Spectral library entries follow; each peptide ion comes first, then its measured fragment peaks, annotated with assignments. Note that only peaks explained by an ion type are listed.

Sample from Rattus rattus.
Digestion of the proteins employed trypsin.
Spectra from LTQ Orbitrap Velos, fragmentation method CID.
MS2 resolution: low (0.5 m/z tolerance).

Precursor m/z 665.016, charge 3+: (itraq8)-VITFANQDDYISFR
<pre>
322.30, int 18 y(2)
383.38, int 7 b(4)²⁺
404.38, int 39 b(1)
409.32, int 100 y(3)
410.30, int 14 y(3) 13C
517.41, int 55 b(2)
518.38, int 9 b(2) 13C
522.34, int 61 y(4)
523.34, int 11 y(4) 13C
530.95, int 7 b(7)-H2O²⁺
539.97, int 43 b(7)²⁺
579.48, int 31 y(9)²⁺
597.52, int 10 b(8)²⁺
600.45, int 26 b(3)-H2O
601.42, int 6 b(3)-H2O 13C
618.45, int 41 b(3)
619.44, int 11 b(3) 13C
685.43, int 23 y(5)
686.42, int 7 y(5) 13C
688.70, int 14 y(11)²⁺
736.65, int 63 b(10)²⁺
739.11, int 8 y(12)²⁺
747.54, int 7 b(4)-H2O
765.51, int 46 b(4)
766.55, int 10 b(4) 13C
792.87, int 36 b(11)²⁺
800.48, int 43 y(6)
801.47, int 14 y(6) 13C
827.72, int 11 b(12)-H2O²⁺
836.66, int 72 b(12)²⁺ or b(5)
901.20, int 9 b(13)-H2O²⁺
915.50, int 55 y(7)
916.51, int 24 y(7) 13C
950.61, int 14 b(6)
1043.52, int 13 y(8)
1044.54, int 7 y(8) 13C
1140.58, int 8 y(9)-NH3
1157.54, int 13 y(9)
1158.67, int 10 y(9) 13C
1308.71, int 12 b(9)
1309.66, int 7 b(9) 13C
</pre>
Assignment confidence: 99%

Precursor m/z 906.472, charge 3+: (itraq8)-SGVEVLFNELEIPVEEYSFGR
<pre>
466.36, int 3 y(4)
542.39, int 7 y(9)²⁺
598.88, int 6 y(10)²⁺
629.28, int 6 y(5)
640.56, int 22 b(9)²⁺
677.52, int 8 b(4)
696.76, int 14 b(10)²⁺
761.43, int 36 b(11)²⁺
776.54, int 22 b(5)
777.60, int 5 b(5) 13C
818.25, int 25 b(12)²⁺
869.47, int 3 y(7)-H2O
871.50, int 2 b(6)-H2O
1036.72, int 18 b(7)
1037.68, int 8 b(7) 13C
1065.55, int 3 y(9)-H2O
1083.51, int 100 y(9)
1084.56, int 43 y(9) 13C
1196.65, int 14 y(10)
1197.62, int 12 y(10) 13C
1279.66, int 9 b(9)
1280.60, int 5 b(9) 13C
1325.65, int 11 y(11)
1326.68, int 3 y(11) 13C
1438.80, int 2 y(12)
1521.87, int 9 b(11)
1522.97, int 4 b(11) 13C
1634.83, int 17 b(12)
1635.86, int 8 b(12) 13C
</pre>
Assignment confidence: 99%

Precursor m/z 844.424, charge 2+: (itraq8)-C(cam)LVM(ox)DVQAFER
<pre>
451.39, int 14 y(3)
465.29, int 26 b(1)
522.30, int 11 y(4)
578.36, int 36 b(2)
650.38, int 13 y(5)
677.48, int 33 b(3)
678.50, int 7 b(3) 13C
749.51, int 100 y(6)
750.50, int 26 y(6) 13C
864.48, int 15 y(7)
939.57, int 42 b(5)
940.52, int 13 b(5) 13C
1011.52, int 17 y(8)
1012.65, int 7 y(8) 13C
1038.59, int 6 b(6)
1110.61, int 14 y(9)
1111.66, int 7 y(9) 13C
1223.65, int 19 y(10)
1224.68, int 13 y(10) 13C
1384.70, int 31 b(9)
</pre>
Assignment confidence: 99%

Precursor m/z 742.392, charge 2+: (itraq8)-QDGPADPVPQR
<pre>
400.34, int 5 y(3)
401.23, int 2 y(3) 13C
433.33, int 6 b(1)
548.27, int 35 b(2)
549.35, int 4 b(2) 13C
596.38, int 100 y(5)
597.37, int 25 y(5) 13C
684.50, int 3 b(4)-H2O
693.55, int 5 y(6)-H2O
773.51, int 2 b(5)
871.54, int 2 b(6)-NH3
879.64, int 2 y(8)
888.50, int 77 b(6)
889.47, int 20 b(6) 13C
936.56, int 20 y(9)
937.64, int 9 y(9) 13C
1051.51, int 4 y(10)
1052.52, int 3 y(10) 13C
1084.66, int 3 b(8)
</pre>
Assignment confidence: 99%

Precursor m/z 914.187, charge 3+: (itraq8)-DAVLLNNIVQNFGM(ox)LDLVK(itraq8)
<pre>
420.29, int 16 b(1)
451.39, int 100 y(1)
550.40, int 47 y(2)
590.41, int 29 b(3)
663.62, int 22 y(3)
703.55, int 29 b(4)
778.61, int 56 y(4)
792.91, int 15 y(11)²⁺
816.60, int 25 b(5)
817.49, int 16 b(5) 13C
823.74, int 74 b(12)²⁺
930.56, int 28 b(6)
1038.78, int 18 y(6)
1039.80, int 55 b(16)²⁺
1044.71, int 17 b(7)
1095.75, int 69 y(7)
1096.84, int 53 y(7) 13C
1116.68, int 20 y(17)-H2O²⁺
1145.87, int 19 b(18)²⁺
1157.79, int 45 b(8)
1242.68, int 17 y(8)
1256.79, int 47 b(9)
1257.80, int 16 b(9) 13C
1384.90, int 24 b(10)
1385.83, int 14 b(10) 13C
1498.85, int 15 b(11)
</pre>
Assignment confidence: 99%

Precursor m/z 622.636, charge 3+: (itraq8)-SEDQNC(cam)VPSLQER
<pre>
365.52, int 20 y(6)²⁺
519.76, int 26 b(6)²⁺
551.70, int 3 y(9)²⁺
569.39, int 21 b(7)²⁺
632.25, int 4 y(5)
729.24, int 100 y(6)
730.19, int 35 y(6) 13C
764.18, int 3 b(4)
828.23, int 6 y(7)
829.21, int 2 y(7) 13C
878.16, int 3 b(5)
1038.11, int 7 b(6)
1039.06, int 3 b(6) 13C
1137.22, int 8 b(7)
1138.06, int 5 b(7) 13C
</pre>
Assignment confidence: 99%